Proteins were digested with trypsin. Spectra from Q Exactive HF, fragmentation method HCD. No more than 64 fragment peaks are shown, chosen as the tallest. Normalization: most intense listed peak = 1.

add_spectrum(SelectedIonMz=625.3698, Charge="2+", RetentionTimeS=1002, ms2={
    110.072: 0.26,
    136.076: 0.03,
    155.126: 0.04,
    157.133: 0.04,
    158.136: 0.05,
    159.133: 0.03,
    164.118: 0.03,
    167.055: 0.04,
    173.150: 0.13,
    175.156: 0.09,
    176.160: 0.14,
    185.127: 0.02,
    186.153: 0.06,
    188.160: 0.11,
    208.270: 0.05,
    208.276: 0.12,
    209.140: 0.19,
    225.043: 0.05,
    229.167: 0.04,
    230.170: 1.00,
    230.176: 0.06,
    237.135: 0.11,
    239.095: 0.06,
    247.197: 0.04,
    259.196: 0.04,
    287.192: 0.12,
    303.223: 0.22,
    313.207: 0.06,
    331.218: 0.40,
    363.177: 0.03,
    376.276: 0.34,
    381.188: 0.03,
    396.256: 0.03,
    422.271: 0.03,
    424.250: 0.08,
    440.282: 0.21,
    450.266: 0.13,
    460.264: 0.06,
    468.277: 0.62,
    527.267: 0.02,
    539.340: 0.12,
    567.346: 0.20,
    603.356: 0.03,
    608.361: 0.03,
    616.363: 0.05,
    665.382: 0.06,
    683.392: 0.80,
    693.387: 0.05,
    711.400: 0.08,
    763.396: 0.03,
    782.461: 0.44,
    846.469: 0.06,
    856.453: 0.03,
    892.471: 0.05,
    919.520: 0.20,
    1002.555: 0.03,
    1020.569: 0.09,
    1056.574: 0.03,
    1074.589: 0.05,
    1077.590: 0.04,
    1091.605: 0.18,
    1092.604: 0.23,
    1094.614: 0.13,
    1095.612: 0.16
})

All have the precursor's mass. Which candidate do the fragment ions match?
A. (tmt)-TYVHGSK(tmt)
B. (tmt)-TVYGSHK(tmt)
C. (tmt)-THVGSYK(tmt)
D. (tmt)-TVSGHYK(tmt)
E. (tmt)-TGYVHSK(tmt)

The answer is C. The b and y ions that match come to 4 for A, 4 for B, 10 for C, 6 for D and 4 for E.

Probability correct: 0.99
Labelled peaks: 110.072 imm. H | 136.076 imm. Y | 209.140 internal HV-CO | 230.170 cleaved tag | 237.135 internal HV | 303.223 a1 | 331.218 b1 | 376.276 y1 | 381.188 internal HVGS | 440.282 a2 | 450.266 b2-H2O | 460.264 y6++ | 468.277 b2 | 539.340 y2 | 567.346 b3 | 608.361 y3-H2O | 616.363 precursor-H2O++ | 665.382 y4-H2O | 683.392 y4 | 693.387 b5-H2O | 711.400 b5 | 782.461 y5 | 856.453 b6-H2O | 919.520 y6